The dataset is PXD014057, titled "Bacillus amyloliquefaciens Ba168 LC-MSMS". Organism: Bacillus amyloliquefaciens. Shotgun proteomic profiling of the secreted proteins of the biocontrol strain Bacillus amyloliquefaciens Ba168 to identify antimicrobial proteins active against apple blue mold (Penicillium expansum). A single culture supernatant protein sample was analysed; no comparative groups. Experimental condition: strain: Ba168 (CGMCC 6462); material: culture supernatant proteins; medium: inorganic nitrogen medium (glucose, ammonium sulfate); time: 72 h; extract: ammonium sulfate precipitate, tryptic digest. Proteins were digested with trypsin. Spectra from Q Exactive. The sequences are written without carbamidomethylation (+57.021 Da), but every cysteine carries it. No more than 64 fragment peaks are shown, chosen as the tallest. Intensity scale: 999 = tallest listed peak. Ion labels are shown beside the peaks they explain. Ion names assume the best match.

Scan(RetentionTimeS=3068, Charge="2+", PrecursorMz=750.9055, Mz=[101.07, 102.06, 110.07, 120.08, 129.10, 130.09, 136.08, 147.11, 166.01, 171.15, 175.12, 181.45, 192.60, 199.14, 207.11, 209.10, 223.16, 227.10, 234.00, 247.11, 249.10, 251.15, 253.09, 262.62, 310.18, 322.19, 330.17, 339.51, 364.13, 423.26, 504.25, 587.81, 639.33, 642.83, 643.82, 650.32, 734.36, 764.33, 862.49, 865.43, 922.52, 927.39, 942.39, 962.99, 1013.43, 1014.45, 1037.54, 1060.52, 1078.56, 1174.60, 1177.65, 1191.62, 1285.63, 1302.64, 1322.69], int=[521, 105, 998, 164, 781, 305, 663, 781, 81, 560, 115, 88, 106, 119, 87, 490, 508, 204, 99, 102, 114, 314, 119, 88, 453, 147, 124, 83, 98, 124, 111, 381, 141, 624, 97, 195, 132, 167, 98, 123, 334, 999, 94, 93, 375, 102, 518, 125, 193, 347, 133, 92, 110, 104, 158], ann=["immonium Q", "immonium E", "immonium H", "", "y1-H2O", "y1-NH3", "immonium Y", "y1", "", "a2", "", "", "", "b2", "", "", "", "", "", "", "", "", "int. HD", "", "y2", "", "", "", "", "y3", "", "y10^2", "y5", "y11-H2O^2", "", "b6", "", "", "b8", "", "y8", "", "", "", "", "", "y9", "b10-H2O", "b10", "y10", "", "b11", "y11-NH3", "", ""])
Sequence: VVQHDAVLSELYK
P(correct): 99%
Precursor error: -1.3 ppm | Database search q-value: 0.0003 | Measured neutral mass: 1499.796 Da